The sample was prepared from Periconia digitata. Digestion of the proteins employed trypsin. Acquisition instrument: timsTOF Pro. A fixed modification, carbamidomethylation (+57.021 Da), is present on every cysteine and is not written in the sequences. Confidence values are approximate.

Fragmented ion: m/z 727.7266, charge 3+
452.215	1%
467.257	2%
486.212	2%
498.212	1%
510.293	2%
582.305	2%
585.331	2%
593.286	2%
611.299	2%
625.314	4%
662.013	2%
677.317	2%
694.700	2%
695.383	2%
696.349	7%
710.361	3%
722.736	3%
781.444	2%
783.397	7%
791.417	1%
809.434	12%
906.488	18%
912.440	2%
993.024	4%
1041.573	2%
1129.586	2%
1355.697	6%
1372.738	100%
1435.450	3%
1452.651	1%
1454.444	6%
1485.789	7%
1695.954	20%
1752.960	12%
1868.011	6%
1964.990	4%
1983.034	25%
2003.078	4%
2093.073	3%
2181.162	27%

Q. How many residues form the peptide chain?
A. A total of 21 residues.

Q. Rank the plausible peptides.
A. VVDDGPLIPQQLPLAGHGQAR (prob. 99%)

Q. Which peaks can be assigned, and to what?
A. 625.314 is y6; 510.293 is y10++; 1695.954 is y16; 1752.960 is y17; 1868.011 is y18; 1983.034 is y19; 1041.573 is y20++; 694.700 is y20+++; 486.212 is b5; 696.349 is b7; 809.434 is b8; 906.488 is b9; 1372.738 is b13; 1964.990 is y19-H2O; 791.417 is b8-H2O; 1355.697 is b13-NH3; 781.444 is a8; 2181.162 is parent; 467.257 is int. IPQQ